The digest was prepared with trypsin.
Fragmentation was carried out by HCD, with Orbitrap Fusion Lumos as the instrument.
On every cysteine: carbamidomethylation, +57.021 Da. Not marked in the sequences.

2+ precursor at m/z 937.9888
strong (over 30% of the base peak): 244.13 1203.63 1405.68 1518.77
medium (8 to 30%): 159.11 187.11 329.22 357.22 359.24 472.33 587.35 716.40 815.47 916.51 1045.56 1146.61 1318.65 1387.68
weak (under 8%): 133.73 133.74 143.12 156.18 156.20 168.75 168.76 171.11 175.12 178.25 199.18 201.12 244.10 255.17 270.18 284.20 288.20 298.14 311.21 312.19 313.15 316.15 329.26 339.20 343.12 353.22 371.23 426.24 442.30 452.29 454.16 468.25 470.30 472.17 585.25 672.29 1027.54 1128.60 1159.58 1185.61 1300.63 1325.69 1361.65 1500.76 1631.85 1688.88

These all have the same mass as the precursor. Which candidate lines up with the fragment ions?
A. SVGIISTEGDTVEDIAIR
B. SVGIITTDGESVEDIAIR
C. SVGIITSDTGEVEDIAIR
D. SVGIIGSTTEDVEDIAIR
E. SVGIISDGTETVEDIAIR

E. b and y ion matches: 18 for A, 16 for B, 16 for C, 16 for D and 20 for E.

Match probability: 0.99
Fragment matches:
143.12 GI-28 internal
159.11 a2
171.11 GI internal
175.12 y1
187.11 b2
201.12 IS internal
244.13 b3
270.18 VGI internal
284.20 GII internal
288.20 y2
298.14 ISD-18 internal
316.15 ISD internal
329.22 a4
339.20 b4-18
357.22 b4
359.24 y3
371.23 GIIS internal
442.30 a5
452.29 b5-18
470.30 b5
472.33 y4
587.35 y5
716.40 y6
815.47 y7
916.51 y8
1027.54 y9-18
1045.56 y9
1146.61 y10
1185.61 y11-18
1203.63 y11
1318.65 y12
1387.68 y13-18
1405.68 y13
1500.76 y14-18
1518.77 y14
1631.85 y15
1688.88 y16